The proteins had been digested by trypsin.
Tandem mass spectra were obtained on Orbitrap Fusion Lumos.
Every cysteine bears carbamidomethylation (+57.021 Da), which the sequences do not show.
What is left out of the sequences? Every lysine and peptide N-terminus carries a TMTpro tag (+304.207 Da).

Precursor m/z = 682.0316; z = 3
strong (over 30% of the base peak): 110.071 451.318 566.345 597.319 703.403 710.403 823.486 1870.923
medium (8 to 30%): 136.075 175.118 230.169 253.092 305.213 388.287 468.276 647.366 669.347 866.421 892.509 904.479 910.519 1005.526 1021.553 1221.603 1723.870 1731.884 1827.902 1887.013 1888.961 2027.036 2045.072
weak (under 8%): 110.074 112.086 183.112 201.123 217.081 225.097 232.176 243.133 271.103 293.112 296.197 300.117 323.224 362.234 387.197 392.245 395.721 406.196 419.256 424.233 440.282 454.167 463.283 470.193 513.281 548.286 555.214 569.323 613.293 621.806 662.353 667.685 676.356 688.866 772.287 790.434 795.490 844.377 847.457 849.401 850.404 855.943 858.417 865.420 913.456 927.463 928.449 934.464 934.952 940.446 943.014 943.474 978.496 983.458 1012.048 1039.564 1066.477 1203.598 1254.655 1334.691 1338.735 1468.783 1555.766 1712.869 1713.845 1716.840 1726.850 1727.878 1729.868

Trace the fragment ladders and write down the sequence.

Precursor m/z 682.0316 at 3+ works out to 2043.073 Da neutral mass.

y series | from C-terminus | start H2O + H+ (19.018):
y1 451.318: +432.300 = K(+304.21)
y2 566.345: +115.027 = D
y3 703.403: +137.058 = H
y4 790.434: +87.031 = S
y5 847.457: +57.023 = G
y6 904.479: +57.022 = G
y7 1005.526: +101.047 = T
y9 1221.603: +216.077 = a mass that would fit D + T, or E + S
y10 1334.691: +113.088 = L/I
What remains between the final y ion and the whole peptide (MH+)? 709.39 = a gap, left open

b series | from N-terminus | start H+ (1.007):
b1 468.276: +467.269 = Y with the terminal +304.21
b2 597.319: +129.043 = E
b3 710.403: +113.084 = L/I
b4 823.486: +113.083 = L/I
b5 910.519: +87.033 = S
b6 1039.564: +129.045 = E
b? 1254.655: +215.091 = a mass that would fit N + T, or Q + S

matched_peptide = YELISETGGSHDK; calculated_mass = 2043.077 Da. The steps do not tell L from I, so the letters chosen there are not shown by the ladders.

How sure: 99%
What each peak is: 110.07 (immonium H), 136.08 (immonium Y), 183.11 (int. IS-H2O), 201.12 (int. IS), 217.08 (int. SE), 225.10 (int. SH), 243.13 (int. EL), 253.09 (int. HD), 305.21 (tag ion), 395.72 (y4²⁺), 424.23 (y5²⁺), 440.28 (a1), 451.32 (y1), 468.28 (b1), 566.35 (y2), 569.32 (a2), 597.32 (b2), 676.36 (p-NH3³⁺), 703.40 (y3), 710.40 (b3), 790.43 (y4), 795.49 (a4), 823.49 (b4), 847.46 (y5), 892.51 (b5-H2O), 904.48 (y6), 910.52 (b5), 1005.53 (y7), 1021.55 (b6-H2O), 1039.56 (b6), 1203.60 (y9-H2O), 1221.60 (y9), 1254.66 (b9), 1334.69 (y10)